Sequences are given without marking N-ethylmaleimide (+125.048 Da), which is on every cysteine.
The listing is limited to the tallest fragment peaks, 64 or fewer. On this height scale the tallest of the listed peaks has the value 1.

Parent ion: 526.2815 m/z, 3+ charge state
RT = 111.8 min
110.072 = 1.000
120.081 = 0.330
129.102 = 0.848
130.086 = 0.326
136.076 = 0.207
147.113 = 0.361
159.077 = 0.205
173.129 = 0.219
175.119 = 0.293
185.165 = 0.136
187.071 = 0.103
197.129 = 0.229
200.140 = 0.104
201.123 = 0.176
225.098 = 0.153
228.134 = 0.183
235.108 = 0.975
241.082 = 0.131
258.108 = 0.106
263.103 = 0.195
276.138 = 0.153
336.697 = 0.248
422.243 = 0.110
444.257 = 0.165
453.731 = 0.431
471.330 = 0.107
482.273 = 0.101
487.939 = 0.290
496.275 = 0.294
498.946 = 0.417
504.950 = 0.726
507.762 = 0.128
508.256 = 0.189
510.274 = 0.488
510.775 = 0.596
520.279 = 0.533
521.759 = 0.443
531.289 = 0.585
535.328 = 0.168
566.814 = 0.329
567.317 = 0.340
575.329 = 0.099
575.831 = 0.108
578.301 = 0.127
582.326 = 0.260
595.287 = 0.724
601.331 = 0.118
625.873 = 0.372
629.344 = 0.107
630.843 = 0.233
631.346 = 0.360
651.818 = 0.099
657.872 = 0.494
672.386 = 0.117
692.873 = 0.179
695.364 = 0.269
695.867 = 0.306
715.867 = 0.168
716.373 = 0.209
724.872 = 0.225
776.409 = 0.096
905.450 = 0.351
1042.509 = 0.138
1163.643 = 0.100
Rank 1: DFLRPFEHIM(ox)KK
Chance of being right: 99%
Other contenders: none
Theoretical neutral mass: 1575.8232 Da; Precursor mass error: -0.3 ppm; Backbone bonds with an ion: 10 of 11; Measured neutral mass: 1575.823 Da; Order taken from the database: R4-P5
Peak assignments:
- y(1), 147.113
- y(3), 422.243
- y(4), 535.328
- y(5), 672.386
- y(5)++, 336.697
- y(9)++, 601.331
- y(10)++, 657.872
- y(11)+++, 487.939
- b(2), 263.103
- b(5), 629.344
- b(6), 776.409
- b(7), 905.450
- b(8), 1042.509
- b(8)++, 521.759
- b(9)++, 578.301
- b(10)++, 651.818
- b(11)++, 715.867
- y(1)-H2O, 129.102
- y(1)-NH3, 130.086
- y(4)-CH4SO, 471.330
- y(10)-CH4SO++, 625.873
- a(2), 235.108
- parent-CH4SO+++, 504.950
- parent-H2O+++, 520.279
- imm(H), 110.072
- imm(F), 120.081
- b(11)++ iso1, 716.373

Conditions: Sample species: Drosophila melanogaster. The sample: strain: S2R+; material: cells; genotype: control knockdown (lacZ dsRNA). Digestion protease: trypsin. MS2 spectra: HCD, acquired on Q Exactive Plus.